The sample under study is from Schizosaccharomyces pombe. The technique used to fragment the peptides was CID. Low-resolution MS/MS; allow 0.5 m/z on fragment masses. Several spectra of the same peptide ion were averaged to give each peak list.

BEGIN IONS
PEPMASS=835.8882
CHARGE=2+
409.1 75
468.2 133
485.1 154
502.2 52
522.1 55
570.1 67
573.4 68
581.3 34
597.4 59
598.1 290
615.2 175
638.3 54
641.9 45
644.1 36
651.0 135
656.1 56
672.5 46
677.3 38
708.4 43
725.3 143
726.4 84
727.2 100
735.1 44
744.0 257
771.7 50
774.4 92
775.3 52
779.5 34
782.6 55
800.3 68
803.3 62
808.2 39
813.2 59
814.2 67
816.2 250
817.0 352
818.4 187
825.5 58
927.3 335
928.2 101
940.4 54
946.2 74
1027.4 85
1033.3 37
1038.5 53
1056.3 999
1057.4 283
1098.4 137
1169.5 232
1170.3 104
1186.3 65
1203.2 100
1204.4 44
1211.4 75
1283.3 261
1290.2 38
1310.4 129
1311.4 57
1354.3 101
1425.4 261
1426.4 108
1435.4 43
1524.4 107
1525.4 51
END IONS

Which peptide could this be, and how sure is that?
{"AGGMANIESDSGLSYAK": "99%"}

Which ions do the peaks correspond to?
* 468.2 = y4
* 485.1 = b6-NH3
* 502.2 = b6
* 581.3 = y5
* 598.1 = b7-NH3
* 615.2 = b7
* 638.3 = y6
* 725.3 = y7
* 726.4 = y7 M+1
* 727.2 = b8-NH3
* 744.0 = b8
* 771.7 = y15 2+
* 800.3 = y16 2+
* 803.3 = a9
* 813.2 = b9-H2O
* 814.2 = b9-NH3
* 927.3 = y9
* 946.2 = b10
* 1033.3 = b11
* 1056.3 = y10
* 1057.4 = y10 M+1
* 1169.5 = y11
* 1170.3 = y11 M+1
* 1186.3 = b13-NH3
* 1203.2 = b13
* 1283.3 = y12
* 1290.2 = b14
* 1354.3 = y13
* 1425.4 = a15
* 1435.4 = b15-H2O
* 1524.4 = b16
* 1525.4 = b16 M+1

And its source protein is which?
Uncharacterized protein C800.11 (SPBC800.11, Q9HGL1), residues 250 to 266.

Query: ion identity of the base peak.
The ion y10 accounts for m/z 1056.3: the last 10 residues (ESDSGLSYAK), charge 1+.